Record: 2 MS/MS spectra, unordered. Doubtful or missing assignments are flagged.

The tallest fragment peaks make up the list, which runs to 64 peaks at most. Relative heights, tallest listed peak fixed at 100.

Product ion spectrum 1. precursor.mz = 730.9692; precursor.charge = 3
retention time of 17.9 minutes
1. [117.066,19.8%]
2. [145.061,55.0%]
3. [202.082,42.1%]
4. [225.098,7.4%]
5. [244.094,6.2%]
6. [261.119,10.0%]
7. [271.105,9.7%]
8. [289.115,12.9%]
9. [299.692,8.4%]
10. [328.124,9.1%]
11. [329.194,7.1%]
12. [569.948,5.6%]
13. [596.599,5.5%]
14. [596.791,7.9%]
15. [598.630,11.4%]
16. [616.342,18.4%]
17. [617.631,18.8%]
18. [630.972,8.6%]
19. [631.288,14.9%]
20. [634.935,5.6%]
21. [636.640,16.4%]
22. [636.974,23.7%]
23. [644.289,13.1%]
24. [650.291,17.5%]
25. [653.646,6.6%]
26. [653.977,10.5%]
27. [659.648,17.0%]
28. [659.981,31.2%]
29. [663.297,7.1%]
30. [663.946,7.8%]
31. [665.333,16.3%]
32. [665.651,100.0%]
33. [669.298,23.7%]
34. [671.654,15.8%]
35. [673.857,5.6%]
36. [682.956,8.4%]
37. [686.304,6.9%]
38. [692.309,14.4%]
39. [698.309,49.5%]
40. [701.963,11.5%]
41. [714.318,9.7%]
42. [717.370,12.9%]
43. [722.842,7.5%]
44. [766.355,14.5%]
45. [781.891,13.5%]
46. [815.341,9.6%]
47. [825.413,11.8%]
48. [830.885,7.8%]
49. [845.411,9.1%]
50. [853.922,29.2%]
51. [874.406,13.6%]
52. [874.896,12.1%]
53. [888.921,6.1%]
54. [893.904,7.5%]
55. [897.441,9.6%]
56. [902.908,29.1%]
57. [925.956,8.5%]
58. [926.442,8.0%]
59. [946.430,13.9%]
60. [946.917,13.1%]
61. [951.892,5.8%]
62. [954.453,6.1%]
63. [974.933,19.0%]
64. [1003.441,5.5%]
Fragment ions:
* 329.194 = y3 +GPR
* 299.692 = y5 2+ +LR
* 714.318 = y11 2+
* 815.341 = y13 2+ +SD
* 951.892 = y16 2+ +GSE
* 663.946 = y17 3+ +S
* 701.963 = y19 3+ +GG
* 145.061 = b2 +SG
* 202.082 = b3 +G
* 289.115 = b4 +S
* 596.791 = y10-H3PO4 2+
* 665.333 = y11-H3PO4 2+
* 722.842 = y12-H3PO4 2+
* 766.355 = y13-H3PO4 2+
* 830.885 = y14-H3PO4 2+
* 874.406 = y15-H3PO4 2+
* 902.908 = y16-H3PO4 2+
* 946.430 = y17-H3PO4 2+
* 974.933 = y18-H3PO4 2+
* 1003.441 = y19-H3PO4 2+
* 271.105 = b4-H2O
* 328.124 = b5-H2O
* 117.066 = a2
* 261.119 = a4
* 698.309 = precursor-H3PO4 3+
Candidate: SGGSGSESDHT(+79.97)TRSS(+79.97)LRGPR
Chance of being right: 20%
Next best: SGGSGSESDHTT(+79.97)RSS(+79.97)LRGPR (20%); SGGSGSESDHT(+79.97)T(+79.97)RSSLRGPR (15%); SGGSGSESDHTTRS(+79.97)S(+79.97)LRGPR (15%)
Localization is not certain.

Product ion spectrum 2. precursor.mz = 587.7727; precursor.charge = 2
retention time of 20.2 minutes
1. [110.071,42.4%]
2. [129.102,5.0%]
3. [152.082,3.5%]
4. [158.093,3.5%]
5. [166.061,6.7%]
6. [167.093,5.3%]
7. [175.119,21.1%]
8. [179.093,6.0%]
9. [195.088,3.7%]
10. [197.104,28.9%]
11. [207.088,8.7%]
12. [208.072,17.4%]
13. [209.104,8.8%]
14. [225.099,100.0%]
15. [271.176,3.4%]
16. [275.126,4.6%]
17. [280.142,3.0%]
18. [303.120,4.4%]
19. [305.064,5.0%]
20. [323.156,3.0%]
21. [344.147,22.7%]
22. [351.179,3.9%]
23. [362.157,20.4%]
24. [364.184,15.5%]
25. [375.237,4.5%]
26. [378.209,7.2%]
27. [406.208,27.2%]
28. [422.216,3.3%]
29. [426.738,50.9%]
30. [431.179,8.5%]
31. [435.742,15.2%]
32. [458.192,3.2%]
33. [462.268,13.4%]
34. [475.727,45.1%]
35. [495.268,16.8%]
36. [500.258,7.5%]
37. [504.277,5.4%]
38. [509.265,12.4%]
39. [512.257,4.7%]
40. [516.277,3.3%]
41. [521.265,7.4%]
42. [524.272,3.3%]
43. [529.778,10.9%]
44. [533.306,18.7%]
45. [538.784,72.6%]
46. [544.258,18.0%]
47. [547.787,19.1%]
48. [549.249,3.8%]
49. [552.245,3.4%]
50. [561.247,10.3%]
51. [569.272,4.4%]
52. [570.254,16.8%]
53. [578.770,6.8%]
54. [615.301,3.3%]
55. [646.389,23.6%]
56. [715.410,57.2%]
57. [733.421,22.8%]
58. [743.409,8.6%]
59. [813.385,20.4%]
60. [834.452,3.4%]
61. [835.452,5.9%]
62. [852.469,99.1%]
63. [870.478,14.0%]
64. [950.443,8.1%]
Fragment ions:
* 175.119 = y1 +R
* 375.237 = y3 +SL
* 462.268 = y4 +S
* 533.306 = y5 +A
* 646.389 = y6 +L
* 813.385 = y7 +S(+79.97)
* 950.443 = y8 +H
* 475.727 = y8 2+
* 544.258 = y9 2+ +H
* 225.099 = b2 +SH
* 362.157 = b3 +H
* 158.093 = y1-NH3
* 271.176 = y2-NH3
* 516.277 = y5-NH3
* 715.410 = y7-H3PO4
* 852.469 = y8-H3PO4
* 426.738 = y8-H3PO4 2+
* 495.268 = y9-H3PO4 2+
* 207.088 = b2-H2O
* 344.147 = b3-H2O
* 431.179 = b4-H3PO4
* 615.301 = b6-H3PO4
* 197.104 = a2
* 538.784 = precursor-H3PO4 2+
* 578.770 = precursor-H2O 2+
* 275.126 = internal HH
* 305.064 = internal HS(+79.97)
* 110.071 = Imm-H
Candidate: SHHS(+79.97)LASSLR
Chance of being right: 99%
Next best: none close
Theoretical neutral mass: 1173.5292 Da; Source protein: Segment polarity protein dishevelled homolog DVL-3 (DVL3, Q92997); Location: 636-645

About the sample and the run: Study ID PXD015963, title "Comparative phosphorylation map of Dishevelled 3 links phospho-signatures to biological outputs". Species: Homo sapiens. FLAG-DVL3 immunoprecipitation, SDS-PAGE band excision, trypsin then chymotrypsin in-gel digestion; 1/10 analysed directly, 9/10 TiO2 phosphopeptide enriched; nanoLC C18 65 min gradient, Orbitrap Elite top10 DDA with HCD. Conditions of this sample: strain: HEK293T; material: cells, anti-FLAG immunoprecipitate (DVL3 gel band); genotype: FLAG-DVL3 overexpression; treatment: NEK2 co-expression; extract: unenriched digest. Proteolytic enzyme: trypsin. Precursors were fragmented using HCD; instrument: LTQ Orbitrap Elite.